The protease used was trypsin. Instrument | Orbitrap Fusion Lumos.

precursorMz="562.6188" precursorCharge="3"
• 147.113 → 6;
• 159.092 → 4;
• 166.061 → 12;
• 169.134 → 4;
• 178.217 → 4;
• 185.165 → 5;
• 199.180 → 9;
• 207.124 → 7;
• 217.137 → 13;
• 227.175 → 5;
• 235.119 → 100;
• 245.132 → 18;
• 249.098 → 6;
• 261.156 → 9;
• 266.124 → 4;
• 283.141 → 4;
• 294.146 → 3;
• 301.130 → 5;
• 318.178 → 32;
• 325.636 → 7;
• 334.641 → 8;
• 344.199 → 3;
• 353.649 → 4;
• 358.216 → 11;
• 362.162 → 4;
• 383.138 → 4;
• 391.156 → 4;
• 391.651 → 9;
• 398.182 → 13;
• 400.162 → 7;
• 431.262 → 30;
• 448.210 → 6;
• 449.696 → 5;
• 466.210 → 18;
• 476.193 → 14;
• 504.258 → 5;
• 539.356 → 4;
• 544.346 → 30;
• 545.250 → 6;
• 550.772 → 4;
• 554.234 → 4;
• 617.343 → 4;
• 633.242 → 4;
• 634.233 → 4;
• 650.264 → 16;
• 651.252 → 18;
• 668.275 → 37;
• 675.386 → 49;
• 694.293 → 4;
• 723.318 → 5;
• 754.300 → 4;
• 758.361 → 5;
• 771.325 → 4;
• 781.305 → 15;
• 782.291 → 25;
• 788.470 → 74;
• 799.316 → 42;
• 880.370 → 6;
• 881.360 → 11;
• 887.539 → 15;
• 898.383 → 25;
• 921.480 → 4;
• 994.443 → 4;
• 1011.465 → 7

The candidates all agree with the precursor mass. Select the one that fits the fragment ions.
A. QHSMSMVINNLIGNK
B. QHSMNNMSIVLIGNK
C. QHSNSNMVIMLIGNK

It is C, QHSNSNMVIMLIGNK.

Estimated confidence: firm
Peak labels: y7 788.470, y6 675.386, b7 799.316, b6 668.275, y3 318.178, y4 431.262, y5 544.346, b8 898.383, b7-NH3 782.291, b6-NH3 651.252, internal-IM 245.132, b6-H2O 650.264, y8 887.539, b7-H2O 781.305, internal-IM-CO 217.137, internal-IML 358.216, b8-NH3 881.360, b7-NH3^2+ 391.651, internal-LI-CO 199.180, y2 261.156, b6^2+ 334.641, b9 1011.465, b7^2+ 400.162, b6-H2O^2+ 325.636, b8-H2O 880.370, b2-NH3 249.098, y1 147.113, b8^2+ 449.696, internal-LI 227.175, a7 771.325, b5 554.234, b9-NH3 994.443, b7-H2O^2+ 391.156, b2 266.124, internal-MVI 344.199